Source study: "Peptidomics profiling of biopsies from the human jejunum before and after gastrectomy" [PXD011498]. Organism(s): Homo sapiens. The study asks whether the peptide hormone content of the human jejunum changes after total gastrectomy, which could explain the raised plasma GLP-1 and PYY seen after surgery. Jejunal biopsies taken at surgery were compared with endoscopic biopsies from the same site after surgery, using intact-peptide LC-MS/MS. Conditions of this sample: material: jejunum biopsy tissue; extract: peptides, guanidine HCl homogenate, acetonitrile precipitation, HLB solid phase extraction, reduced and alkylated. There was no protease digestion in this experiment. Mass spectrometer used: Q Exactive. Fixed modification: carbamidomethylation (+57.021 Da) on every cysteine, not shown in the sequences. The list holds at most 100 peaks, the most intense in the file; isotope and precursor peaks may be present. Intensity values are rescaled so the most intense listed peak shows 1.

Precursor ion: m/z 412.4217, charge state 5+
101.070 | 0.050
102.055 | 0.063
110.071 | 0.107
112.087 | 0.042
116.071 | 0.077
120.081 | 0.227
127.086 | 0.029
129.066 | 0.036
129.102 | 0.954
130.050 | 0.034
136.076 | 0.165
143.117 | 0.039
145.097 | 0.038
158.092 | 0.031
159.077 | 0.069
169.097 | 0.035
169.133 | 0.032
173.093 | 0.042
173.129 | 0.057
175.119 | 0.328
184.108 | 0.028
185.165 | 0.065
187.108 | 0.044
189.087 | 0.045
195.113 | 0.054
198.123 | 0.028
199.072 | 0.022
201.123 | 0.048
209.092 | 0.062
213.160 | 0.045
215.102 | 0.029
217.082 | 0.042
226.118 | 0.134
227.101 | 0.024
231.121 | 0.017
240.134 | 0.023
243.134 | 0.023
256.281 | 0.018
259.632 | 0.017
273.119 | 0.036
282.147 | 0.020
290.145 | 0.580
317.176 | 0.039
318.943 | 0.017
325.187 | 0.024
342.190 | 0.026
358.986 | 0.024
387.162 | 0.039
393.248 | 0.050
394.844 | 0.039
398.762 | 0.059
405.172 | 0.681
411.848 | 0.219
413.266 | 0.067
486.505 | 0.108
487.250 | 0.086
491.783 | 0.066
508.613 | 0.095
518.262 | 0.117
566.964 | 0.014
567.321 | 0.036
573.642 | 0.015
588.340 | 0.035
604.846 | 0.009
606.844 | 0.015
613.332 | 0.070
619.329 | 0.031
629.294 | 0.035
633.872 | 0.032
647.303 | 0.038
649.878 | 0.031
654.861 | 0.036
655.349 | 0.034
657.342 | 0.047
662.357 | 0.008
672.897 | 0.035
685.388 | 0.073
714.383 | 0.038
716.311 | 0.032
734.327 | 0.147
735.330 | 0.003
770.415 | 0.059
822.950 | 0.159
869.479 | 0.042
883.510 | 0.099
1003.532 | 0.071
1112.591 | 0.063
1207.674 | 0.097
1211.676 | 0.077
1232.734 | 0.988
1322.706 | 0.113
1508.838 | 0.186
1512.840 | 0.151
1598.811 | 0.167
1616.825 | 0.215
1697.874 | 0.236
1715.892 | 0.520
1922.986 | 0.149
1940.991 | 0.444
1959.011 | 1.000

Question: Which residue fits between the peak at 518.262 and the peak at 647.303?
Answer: Gap 129.041: glutamate (E), residue mass 129.043.

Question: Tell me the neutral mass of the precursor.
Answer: The value is 2057.072 Da, the product of (m/z − 1.00728) and 5.

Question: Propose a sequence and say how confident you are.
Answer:
1. VDKVLERDQKLSELDDR (confidence 0.99)

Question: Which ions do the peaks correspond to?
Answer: 1959.011: y16, 405.172: y3, 290.145: y2, 1715.892: y14, 1940.991: y16-H2O, 175.119: y1, 1697.874: y14-H2O, 1616.825: y13, 1598.811: y13-H2O, 734.327: y6, 518.262: y4, 1211.676: b10, 185.165: int(VL-CO), 102.055: E immonium, 173.129: int(LS-CO), 101.070: Q immonium, 201.123: int(LS), 189.087: int(SE-CO), 213.160: int(VL), 187.108: a2, 112.087: R-NH3 immonium, 217.082: int(SE), 387.162: y3-H2O, 647.303: y5, 273.119: y2-NH3, 629.294: y5-H2O, 158.092: y1-NH3, 215.102: b2, 325.187: b3-H2O, 243.134: int(LE), 199.072: int(SE-H2O), 259.632: y4++, 735.330: y6 M+1